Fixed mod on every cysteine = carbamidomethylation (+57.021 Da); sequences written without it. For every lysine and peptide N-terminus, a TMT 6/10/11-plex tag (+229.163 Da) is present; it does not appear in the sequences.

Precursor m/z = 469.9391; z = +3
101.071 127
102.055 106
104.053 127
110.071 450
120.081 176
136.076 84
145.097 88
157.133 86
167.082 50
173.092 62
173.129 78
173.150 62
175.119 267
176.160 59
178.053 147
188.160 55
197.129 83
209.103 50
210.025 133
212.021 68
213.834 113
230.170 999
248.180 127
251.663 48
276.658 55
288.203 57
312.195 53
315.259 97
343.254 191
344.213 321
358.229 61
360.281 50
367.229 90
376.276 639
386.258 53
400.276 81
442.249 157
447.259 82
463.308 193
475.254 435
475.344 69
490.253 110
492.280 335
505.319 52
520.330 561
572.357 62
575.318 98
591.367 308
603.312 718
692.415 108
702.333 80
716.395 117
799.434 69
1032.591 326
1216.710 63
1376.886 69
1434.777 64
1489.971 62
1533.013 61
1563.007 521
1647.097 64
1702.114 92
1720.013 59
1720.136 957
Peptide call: NMQLTAGSK - almost certain, 99%
PTMs: only the fixed ones
Backbone bonds with an ion: 8 of 8
Observed mass: 1406.795 Da
Residues whose order the peaks leave open: none
Fragment assignments:
mz,ion
101.071,imm. Q
104.053,imm. M
230.170,cleaved tag
251.663,y3-H2O^2
344.213,b1
376.276,y1
447.259,a2
463.308,y2
475.254,b2
520.330,y3
575.318,a3
591.367,y4
603.312,b3
692.415,y5
716.395,b4
799.434,b5-H2O

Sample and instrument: Sample organism: Homo sapiens. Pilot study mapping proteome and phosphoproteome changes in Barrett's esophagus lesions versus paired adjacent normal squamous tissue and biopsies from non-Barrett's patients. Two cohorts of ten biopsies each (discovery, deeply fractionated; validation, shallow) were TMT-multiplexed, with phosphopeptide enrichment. Recorded for this sample: material: esophageal biopsy; multiplexed: Barrett's esophagus, paired adjacent normal and non-Barrett's control biopsies. Digestion of the proteins employed trypsin. Run on Q Exactive HF-X. Peaks come from MaxQuant's processed lists, in which most multiply charged fragments are given as 1+.